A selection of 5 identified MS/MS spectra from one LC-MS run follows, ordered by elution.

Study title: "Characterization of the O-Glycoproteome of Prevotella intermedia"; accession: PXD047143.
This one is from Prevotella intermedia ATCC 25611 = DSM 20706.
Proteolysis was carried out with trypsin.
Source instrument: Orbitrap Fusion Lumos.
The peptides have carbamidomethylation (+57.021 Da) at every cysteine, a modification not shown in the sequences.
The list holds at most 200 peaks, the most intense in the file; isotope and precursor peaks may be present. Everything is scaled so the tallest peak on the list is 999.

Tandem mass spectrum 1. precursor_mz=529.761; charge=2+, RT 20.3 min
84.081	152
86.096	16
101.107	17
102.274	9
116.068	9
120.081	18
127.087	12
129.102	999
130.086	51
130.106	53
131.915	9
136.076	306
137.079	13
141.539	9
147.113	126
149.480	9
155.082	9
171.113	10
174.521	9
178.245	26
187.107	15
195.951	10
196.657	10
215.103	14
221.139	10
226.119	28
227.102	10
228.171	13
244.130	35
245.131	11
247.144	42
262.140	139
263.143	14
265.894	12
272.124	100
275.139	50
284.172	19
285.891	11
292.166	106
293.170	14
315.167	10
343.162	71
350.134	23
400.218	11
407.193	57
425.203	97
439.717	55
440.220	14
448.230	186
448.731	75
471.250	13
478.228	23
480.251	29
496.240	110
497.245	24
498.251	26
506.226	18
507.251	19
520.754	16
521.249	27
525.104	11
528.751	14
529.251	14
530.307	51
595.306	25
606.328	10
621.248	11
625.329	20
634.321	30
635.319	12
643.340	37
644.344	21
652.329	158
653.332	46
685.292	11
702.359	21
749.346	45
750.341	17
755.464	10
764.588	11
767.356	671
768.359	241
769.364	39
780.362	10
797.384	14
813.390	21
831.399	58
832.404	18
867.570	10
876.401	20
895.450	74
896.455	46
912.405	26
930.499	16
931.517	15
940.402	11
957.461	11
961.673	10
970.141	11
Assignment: YKDGVAYDK [99%]
Theoretical neutral mass: 1057.5080 Da
Identified fragments: 84.08 = immonium K-NH3; 101.11 = immonium K; 129.10 = y1-H2O; 130.09 = y1-NH3; 130.11 = y1-H2O isotope; 136.08 = immonium Y; 137.08 = immonium Y isotope; 147.11 = y1; 171.11 = int. VA; 244.13 = y2-H2O; 245.13 = y2-H2O isotope; 262.14 = y2; 263.14 = y2 isotope; 272.12 = int. DGV; 275.14 = b2-NH3; 292.17 = b2; 293.17 = b2 isotope; 343.16 = int. DGVA; 350.13 = int. AYD; 400.22 = int. KDGV; 407.19 = b3; 425.20 = y3; 439.72 = y8-NH3 2+; 440.22 = y8-NH3 2+ isotope; 448.23 = y8 2+; 448.73 = y8 2+ isotope; 478.23 = y4-H2O; 496.24 = y4; 497.25 = y4 isotope; 520.75 = p-H2O 2+; 521.25 = p-NH3 2+; 595.31 = y5; 606.33 = a6; 634.32 = b6; 635.32 = b6 isotope; 652.33 = y6; 653.33 = y6 isotope; 749.35 = y7-H2O; 767.36 = y7; 768.36 = y7 isotope; 769.36 = y7 2nd isotope; 780.36 = b7-NH3; 797.38 = b7; 895.45 = y8; 896.46 = y8 isotope; 912.41 = b8

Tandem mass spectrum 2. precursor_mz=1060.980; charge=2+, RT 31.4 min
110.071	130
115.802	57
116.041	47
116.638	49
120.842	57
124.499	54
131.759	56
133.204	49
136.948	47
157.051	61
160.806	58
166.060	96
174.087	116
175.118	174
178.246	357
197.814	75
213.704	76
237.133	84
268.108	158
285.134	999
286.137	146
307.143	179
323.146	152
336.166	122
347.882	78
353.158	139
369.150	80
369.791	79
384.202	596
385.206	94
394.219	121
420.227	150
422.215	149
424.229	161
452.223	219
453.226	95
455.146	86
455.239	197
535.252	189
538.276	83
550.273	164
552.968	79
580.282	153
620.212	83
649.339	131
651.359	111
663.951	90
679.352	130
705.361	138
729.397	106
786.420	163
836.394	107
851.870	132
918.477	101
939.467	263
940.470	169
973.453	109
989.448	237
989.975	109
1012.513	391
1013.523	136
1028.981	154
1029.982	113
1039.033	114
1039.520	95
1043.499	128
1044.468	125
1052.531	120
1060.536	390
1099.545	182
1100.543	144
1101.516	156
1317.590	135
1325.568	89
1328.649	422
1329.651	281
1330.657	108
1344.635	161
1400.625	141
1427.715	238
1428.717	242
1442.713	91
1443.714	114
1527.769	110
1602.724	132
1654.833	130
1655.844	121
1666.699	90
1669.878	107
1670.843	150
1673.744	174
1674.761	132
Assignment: FHVATTM(ox)SEAGHMAVDLCK [99%]
Theoretical neutral mass: 2119.9489 Da
Identified fragments: 110.07 = immonium H; 285.13 = b2; 286.14 = int. AVD; 307.14 = y2; 384.20 = b3; 385.21 = b3 isotope; 420.23 = y3; 455.24 = b4; 535.25 = y4; 538.28 = b5-H2O; 705.36 = y6; 836.39 = y7; 973.45 = y8; 1028.98 = p-CH4SO 2+; 1101.52 = y10; 1317.59 = y12; 1400.63 = y13-CH4SO; 1602.72 = y15-CH4SO

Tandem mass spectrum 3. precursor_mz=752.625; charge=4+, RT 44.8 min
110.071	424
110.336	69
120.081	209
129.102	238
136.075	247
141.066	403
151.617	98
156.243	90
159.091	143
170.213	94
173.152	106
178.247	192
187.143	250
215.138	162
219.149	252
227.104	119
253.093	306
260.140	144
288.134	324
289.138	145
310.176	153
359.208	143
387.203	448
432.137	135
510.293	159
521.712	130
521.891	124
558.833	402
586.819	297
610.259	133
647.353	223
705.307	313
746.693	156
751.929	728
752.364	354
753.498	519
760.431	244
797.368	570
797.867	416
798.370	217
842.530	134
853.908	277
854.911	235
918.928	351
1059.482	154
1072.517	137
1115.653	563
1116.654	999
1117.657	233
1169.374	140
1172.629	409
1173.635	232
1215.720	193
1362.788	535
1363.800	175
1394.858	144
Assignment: HDQSAAFTEPTHSIAIEPDSILHSIYK [90%]
Theoretical neutral mass: 3006.4723 Da
Identified fragments: 110.07 = immonium H; 120.08 = immonium F; 129.10 = y1-H2O; 136.08 = immonium Y; 253.09 = b2; 310.18 = y2; 510.29 = y4; 586.82 = y10 2+; 610.26 = b6; 647.35 = y5; 705.31 = b13 2+; 760.43 = y6; 797.37 = b15 2+; 797.87 = b15 2+ isotope; 798.37 = b15 2+ 2nd isotope; 853.91 = b16 2+; 1059.48 = b20-NH3 2+; 1172.63 = y10; 1173.64 = y10 isotope

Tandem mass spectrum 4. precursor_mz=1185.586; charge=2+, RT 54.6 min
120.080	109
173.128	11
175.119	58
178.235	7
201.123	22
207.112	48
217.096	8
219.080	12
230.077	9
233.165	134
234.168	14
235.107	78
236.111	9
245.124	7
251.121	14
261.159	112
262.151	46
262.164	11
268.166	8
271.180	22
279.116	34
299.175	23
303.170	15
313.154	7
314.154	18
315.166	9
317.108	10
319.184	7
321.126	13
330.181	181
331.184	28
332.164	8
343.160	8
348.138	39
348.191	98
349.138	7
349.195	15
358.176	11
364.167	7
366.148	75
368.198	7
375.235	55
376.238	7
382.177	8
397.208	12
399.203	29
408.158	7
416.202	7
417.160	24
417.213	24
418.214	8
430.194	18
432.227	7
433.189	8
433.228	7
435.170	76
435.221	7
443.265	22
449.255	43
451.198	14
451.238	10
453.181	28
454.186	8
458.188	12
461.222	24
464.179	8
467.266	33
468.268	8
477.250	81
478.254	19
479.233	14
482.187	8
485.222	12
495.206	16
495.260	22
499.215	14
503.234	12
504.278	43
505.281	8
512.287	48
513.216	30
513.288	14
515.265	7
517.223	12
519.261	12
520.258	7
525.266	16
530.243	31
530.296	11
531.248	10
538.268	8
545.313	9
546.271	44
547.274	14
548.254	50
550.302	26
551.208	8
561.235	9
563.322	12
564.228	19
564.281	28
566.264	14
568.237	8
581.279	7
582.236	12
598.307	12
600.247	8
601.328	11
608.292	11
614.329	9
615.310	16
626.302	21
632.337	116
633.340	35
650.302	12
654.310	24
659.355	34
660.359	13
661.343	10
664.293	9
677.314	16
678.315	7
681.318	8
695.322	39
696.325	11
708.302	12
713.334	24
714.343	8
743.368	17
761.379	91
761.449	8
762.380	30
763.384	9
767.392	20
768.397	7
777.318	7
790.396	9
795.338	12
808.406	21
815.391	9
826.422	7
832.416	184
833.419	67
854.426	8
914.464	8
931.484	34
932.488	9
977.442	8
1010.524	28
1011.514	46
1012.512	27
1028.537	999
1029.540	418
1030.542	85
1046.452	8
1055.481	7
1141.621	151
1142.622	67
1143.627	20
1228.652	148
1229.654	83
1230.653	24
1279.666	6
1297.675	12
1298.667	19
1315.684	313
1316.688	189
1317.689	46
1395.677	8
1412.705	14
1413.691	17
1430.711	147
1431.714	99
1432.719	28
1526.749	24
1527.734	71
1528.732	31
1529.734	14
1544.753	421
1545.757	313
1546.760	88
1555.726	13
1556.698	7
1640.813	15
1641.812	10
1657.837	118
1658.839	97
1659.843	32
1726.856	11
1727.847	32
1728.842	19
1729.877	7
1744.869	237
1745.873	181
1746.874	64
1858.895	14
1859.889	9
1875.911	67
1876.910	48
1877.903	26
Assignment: FISFMSINDSSLPVAEQELSR [99%]
Theoretical neutral mass: 2369.1573 Da
Identified fragments: 120.08 = immonium F; 173.13 = int. IS-CO; 175.12 = y1; 201.12 = int. IS; 207.11 = int. SF-CO; 217.10 = int. SF-H2O; 219.08 = int. MS; 230.08 = int. ND; 233.17 = a2; 234.17 = a2 isotope; 235.11 = int. SF; 236.11 = int. SF isotope; 245.12 = y2-NH3; 251.12 = int. FM-CO; 261.16 = b2; 262.15 = y2; 262.16 = b2 isotope; 268.17 = int. PVA; 279.12 = int. FM; 314.15 = int. MSI-H2O; 315.17 = int. SIN; 317.11 = int. NDS; 330.18 = b3-H2O; 331.18 = b3-H2O isotope; 332.16 = int. MSI; 343.16 = int. IND; 348.14 = int. SFM-H2O; 348.19 = b3; 349.14 = int. SFM-H2O isotope; 349.20 = b3 isotope; 366.15 = int. SFM; 375.24 = y3; 376.24 = y3 isotope; 397.21 = int. PVAE; 430.19 = int. SIND; 453.18 = int. SFMS; 454.19 = int. SFMS isotope; 458.19 = int. AEQE; 467.27 = a4; 468.27 = a4 isotope; 477.25 = b4-H2O; 478.25 = b4-H2O isotope; 479.23 = int. ISFM; 495.26 = b4; 504.28 = y4; 505.28 = y4 isotope; 525.27 = int. PVAEQ; 598.31 = a5; 608.29 = b5-H2O; 614.33 = y5-H2O; 615.31 = y5-NH3; 626.30 = b5; 632.34 = y5; 633.34 = y5 isotope; 654.31 = int. PVAEQE; 695.32 = b6-H2O; 696.33 = b6-H2O isotope; 713.33 = b6; 714.34 = b6 isotope; 743.37 = y6-H2O; 761.38 = y6; 762.38 = y6 isotope; 763.38 = y6 2nd isotope; 808.41 = b7-H2O; 815.39 = y7-NH3; 826.42 = b7; 832.42 = y7; 833.42 = y7 isotope; 914.46 = y8-NH3; 931.48 = y8; 932.49 = y8 isotope; 1010.52 = y9-H2O; 1011.51 = y9-NH3; 1012.51 = y9-NH3 isotope; 1028.54 = y9; 1029.54 = y9 isotope; 1030.54 = y9 2nd isotope; 1055.48 = b9; 1141.62 = y10; 1142.62 = y10 isotope; 1143.63 = y10 2nd isotope; 1228.65 = y11; 1229.65 = y11 isotope; 1230.65 = y11 2nd isotope; 1297.68 = y12-H2O; 1298.67 = y12-NH3; 1315.68 = y12; 1316.69 = y12 isotope; 1317.69 = y12 2nd isotope; 1412.71 = y13-H2O; 1413.69 = y13-NH3; 1430.71 = y13; 1431.71 = y13 isotope; 1432.72 = y13 2nd isotope; 1526.75 = y14-H2O; 1527.73 = y14-NH3; 1528.73 = y14-NH3 isotope; 1529.73 = y14-NH3 2nd isotope; 1544.75 = y14; 1545.76 = y14 isotope; 1546.76 = y14 2nd isotope; 1640.81 = y15-NH3; 1641.81 = y15-NH3 isotope; 1657.84 = y15; 1658.84 = y15 isotope; 1659.84 = y15 2nd isotope; 1726.86 = y16-H2O; 1727.85 = y16-NH3; 1728.84 = y16-NH3 isotope; 1744.87 = y16; 1745.87 = y16 isotope; 1746.87 = y16 2nd isotope; 1858.90 = y17-NH3; 1859.89 = y17-NH3 isotope; 1875.91 = y17; 1876.91 = y17 isotope; 1877.90 = y17 2nd isotope

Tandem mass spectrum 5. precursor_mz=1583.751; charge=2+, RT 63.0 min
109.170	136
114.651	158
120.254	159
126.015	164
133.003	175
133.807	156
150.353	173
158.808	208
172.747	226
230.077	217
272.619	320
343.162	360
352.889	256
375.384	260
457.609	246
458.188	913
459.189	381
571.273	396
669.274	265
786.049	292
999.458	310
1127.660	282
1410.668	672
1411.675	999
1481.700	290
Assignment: NDIDIIEGEPYESPLAPFGGIEQFDWSK [90%]
Theoretical neutral mass: 3165.4819 Da
Identified fragments: 230.08 = b2; 343.16 = b3; 458.19 = b4; 459.19 = b4 isotope; 571.27 = b5; 999.46 = b9; 1410.67 = y12; 1411.68 = y12 isotope; 1481.70 = y13